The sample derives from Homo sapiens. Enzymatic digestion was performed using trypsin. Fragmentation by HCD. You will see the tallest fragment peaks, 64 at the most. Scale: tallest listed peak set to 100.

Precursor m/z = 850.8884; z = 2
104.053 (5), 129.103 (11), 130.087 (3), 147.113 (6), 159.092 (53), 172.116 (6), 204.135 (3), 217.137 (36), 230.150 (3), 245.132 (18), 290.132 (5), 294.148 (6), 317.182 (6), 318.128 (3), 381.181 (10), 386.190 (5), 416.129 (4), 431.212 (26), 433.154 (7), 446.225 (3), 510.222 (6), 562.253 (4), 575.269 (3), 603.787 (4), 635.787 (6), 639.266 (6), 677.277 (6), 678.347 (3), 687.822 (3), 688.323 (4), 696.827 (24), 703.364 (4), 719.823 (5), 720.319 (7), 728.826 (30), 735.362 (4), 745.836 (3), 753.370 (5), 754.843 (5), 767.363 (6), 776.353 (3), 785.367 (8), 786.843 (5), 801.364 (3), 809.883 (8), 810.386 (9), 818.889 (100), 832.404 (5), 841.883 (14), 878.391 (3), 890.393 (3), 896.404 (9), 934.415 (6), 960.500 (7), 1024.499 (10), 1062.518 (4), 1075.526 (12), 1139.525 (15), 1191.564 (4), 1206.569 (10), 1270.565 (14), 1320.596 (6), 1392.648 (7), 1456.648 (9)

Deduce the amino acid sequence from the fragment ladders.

Converting the precursor at m/z 850.8884 (2+) to neutral mass gives 1699.762 Da.

From a start of water plus a proton (19.018), the y ions read from the C-terminal end:
y1 147.113: +128.095 = K
y2 294.148: +147.035 = M(+15.99)
y3 381.181: +87.033 = S
y4 510.222: +129.041 = E
y5 639.266: +129.044 = E
y6 767.363: +128.097 = K
y7 896.404: +129.041 = E
y8 1024.499: +128.095 = K
y9 1139.525: +115.026 = D
y10 1270.565: +131.040 = M
y11 1456.648: +186.083 = W
From the last y ion up to MH+: 244.12 = perhaps F + P, or L/I + M (order unknown)

b series, reading in from the N-terminus, initial value a proton (1.007):
b2 245.132: +244.125 = perhaps F + P, or L/I + M (order unknown)
b3 431.212: +186.080 = W
b4 562.253: +131.041 = M
b5 677.277: +115.024 = D
b7 934.415: +257.138 = perhaps E + K, or R + T (order unknown)
b8 1062.518: +128.103 = K
b9 1191.564: +129.046 = E
b10 1320.596: +129.032 = E
Delta (MH+ - H2O - last b): 362.16 = an unresolved gap

These steps get as far as {244.125}WMDKEKEESM[+15.9949]K, leaving the gaps open.

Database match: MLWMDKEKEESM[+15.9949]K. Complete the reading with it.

The gap of 244.125 is ML, calculated 244.125.
The whole peptide comes to 1699.762 Da, against 1699.762 measured.

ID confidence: 99%
Peak annotations: 818.889 parent-64^2+, 159.092 W immonium, 217.137 a2, 728.826 y11^2+, 431.212 b3, 696.827 y11-64^2+, 245.132 b2, 1139.525 y9, 1270.565 y10, 841.883 parent-18^2+, 1075.526 y9-64, 129.103 y1-18, 1024.499 y8, 381.181 y3, 1206.569 y10-64, 1456.648 y11, 896.404 y7, 785.367 y12^2+, 1392.648 y11-64, 433.154 int. WMD, 960.500 y8-64, 720.319 y11-17^2+, 147.113 y1, 639.266 y5, 510.222 y4, 317.182 y3-64, 934.415 b7, 677.277 b5, 767.363 y6, 294.148 y2, 1320.596 b10, 635.787 y10^2+, 832.404 y7-64, 719.823 y11-18^2+, 753.370 y12-64^2+, 290.132 int. WM-28, 104.053 M immonium, 1062.518 b8, 703.364 y6-64, 603.787 y10-64^2+, 1191.564 b9, 562.253 b4, 130.087 y1-17, 446.225 y4-64, 230.150 y2-64, 575.269 y5-64, 318.128 int. WM, 878.391 y7-18